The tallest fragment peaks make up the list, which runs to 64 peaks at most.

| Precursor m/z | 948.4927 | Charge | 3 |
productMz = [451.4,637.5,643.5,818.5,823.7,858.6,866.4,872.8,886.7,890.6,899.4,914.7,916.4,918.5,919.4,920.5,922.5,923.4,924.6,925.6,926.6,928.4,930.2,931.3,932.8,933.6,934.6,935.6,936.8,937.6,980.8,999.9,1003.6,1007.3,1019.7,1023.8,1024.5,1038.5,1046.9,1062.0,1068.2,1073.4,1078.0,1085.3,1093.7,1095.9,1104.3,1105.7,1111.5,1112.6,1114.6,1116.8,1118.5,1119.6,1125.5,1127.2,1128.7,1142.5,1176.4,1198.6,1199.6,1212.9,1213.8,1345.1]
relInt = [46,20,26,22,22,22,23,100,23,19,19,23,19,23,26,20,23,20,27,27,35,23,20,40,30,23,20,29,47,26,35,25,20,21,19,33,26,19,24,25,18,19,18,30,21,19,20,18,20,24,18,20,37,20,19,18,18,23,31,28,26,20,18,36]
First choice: [TMTpro]-GPAISSWDWLDISSVNSLAEVHR
Confidence: 0.90
Mods: a TMTpro tag on the N-terminus | Error: -0.4 ppm | Explained intensity: 15% | Protein's organism: Homo sapiens | Precursor neutral mass: 2842.456 Da | Residues whose order the peaks leave open: G1-I4, S5-W7, W9-I12, V15-R23
Ion assignments: b4 at 643.5, b12^2 at 823.7, b7 at 1003.6, y9 at 1024.5, y10-H2O at 1093.7, y10 at 1111.5, b8 at 1118.5, b8 isotope at 1119.6, y11 at 1198.6, y11 isotope at 1199.6

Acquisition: Sample from Homo sapiens. The sample: strain: HEK293T; material: cultured cells; extract: AHA-labelled newly synthesized proteins, streptavidin enrichment. Proteins were cut into peptides with trypsin. Mass spectrometer Orbitrap Fusion Lumos, fragmentation CID. Fragment tolerance: 0.5 m/z.